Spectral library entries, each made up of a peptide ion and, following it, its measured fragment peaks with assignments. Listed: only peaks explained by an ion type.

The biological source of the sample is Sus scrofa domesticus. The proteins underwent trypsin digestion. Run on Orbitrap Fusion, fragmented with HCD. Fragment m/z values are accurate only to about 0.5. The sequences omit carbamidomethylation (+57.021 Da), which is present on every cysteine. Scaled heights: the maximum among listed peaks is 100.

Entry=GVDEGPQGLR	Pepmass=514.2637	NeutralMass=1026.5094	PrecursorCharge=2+
|peak_mz|I|label|
|---:|---:|---:|
|129.09|100|a2|
|156.97|29|b2|
|175.08|22|y1|
|272.08|19|b3|
|288.20|3|y2|
|314.16|4|y6++|
|345.20|19|y3|
|456.26|4|y4-NH3|
|473.26|7|y4|
|553.33|3|y5-NH3|
|570.39|32|y5|
|571.38|9|y5 isotope|
|610.40|4|y6-NH3|
|627.37|68|y6|
|628.33|22|y6 isotope|
|738.44|6|y7-H2O|
|756.43|29|y7|
|757.41|7|y7 isotope|
|854.41|4|y8-NH3|
|871.48|61|y8|
|872.47|26|y8 isotope|
$$$$
Reliability: 99%

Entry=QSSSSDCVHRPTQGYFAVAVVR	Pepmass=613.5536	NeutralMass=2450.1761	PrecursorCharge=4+
|peak_mz|I|label|
|---:|---:|---:|
|120.21|20|immonium F|
|136.02|66|immonium Y|
|175.10|35|y1|
|198.05|8|b2-H2O|
|199.09|13|b2-NH3|
|257.13|17|y2-NH3|
|272.16|9|y5++|
|274.18|14|y2|
|373.25|34|y3|
|444.30|100|y4|
|445.24|27|y4 isotope|
|543.39|72|y5|
|544.41|18|y5 isotope|
|574.20|9|b6-H2O|
|732.59|17|y13++|
|761.49|39|y7|
|762.44|12|y7 isotope|
|801.13|34|y14++|
|850.73|12|y15++|
|930.61|11|y16++|
|981.58|9|y9|
|1127.45|10|b10-NH3|
|1128.46|8|b10-NH3 isotope|
$$$$
Reliability: 99%

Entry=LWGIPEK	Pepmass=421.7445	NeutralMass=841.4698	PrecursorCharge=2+
|peak_mz|I|label|
|---:|---:|---:|
|129.09|20|y1-H2O|
|130.07|26|y1-NH3|
|147.04|31|y1|
|159.14|15|immonium W|
|244.12|11|y4++|
|258.10|11|y2-H2O|
|272.20|16|a2|
|276.20|11|y2|
|300.17|6|b2|
|355.36|10|y3-H2O|
|357.11|9|b3|
|373.33|100|y3|
|374.32|15|y3 isotope|
|470.37|4|b4|
|543.46|17|y5|
|729.55|7|y6|
|730.62|4|y6 isotope|
$$$$
Reliability: 99%

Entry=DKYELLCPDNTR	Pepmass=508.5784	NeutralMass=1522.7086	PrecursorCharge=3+
|peak_mz|I|label|
|---:|---:|---:|
|136.02|7|immonium Y|
|175.11|10|y1|
|216.11|3|a2|
|226.11|4|b2-H2O|
|244.09|6|b2|
|276.22|2|y2|
|301.70|14|y5++|
|389.22|5|b3-H2O|
|390.15|35|y3|
|391.19|3|y3 isotope|
|505.25|19|y4|
|506.19|6|y4 isotope|
|518.26|4|b4-H2O|
|536.17|9|b4|
|537.24|2|b4 isotope|
|602.27|100|y5|
|603.32|36|y5 isotope|
|649.31|22|b5|
|650.30|7|b5 isotope|
|762.39|25|b6 or y6|
$$$$
Reliability: 99%

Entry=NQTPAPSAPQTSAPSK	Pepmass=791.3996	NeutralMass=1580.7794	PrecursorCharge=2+
|peak_mz|I|label|
|---:|---:|---:|
|129.02|6|y1-H2O|
|225.16|13|b2-H2O|
|226.05|49|b2-NH3|
|243.02|100|b2|
|327.18|19|b3-NH3|
|331.18|22|y3|
|344.11|33|b3|
|535.94|29|y11++|
|591.39|6|b6-H2O|
|815.46|43|y8|
|816.39|13|y8 isotope|
|886.55|6|y9|
|973.45|9|y10|
|1052.54|6|y11-H2O|
|1070.59|58|y11|
|1071.54|20|y11 isotope|
|1141.66|8|y12|
|1238.61|60|y13|
|1239.62|37|y13 isotope|
|1339.76|6|y14|
$$$$
Reliability: 99%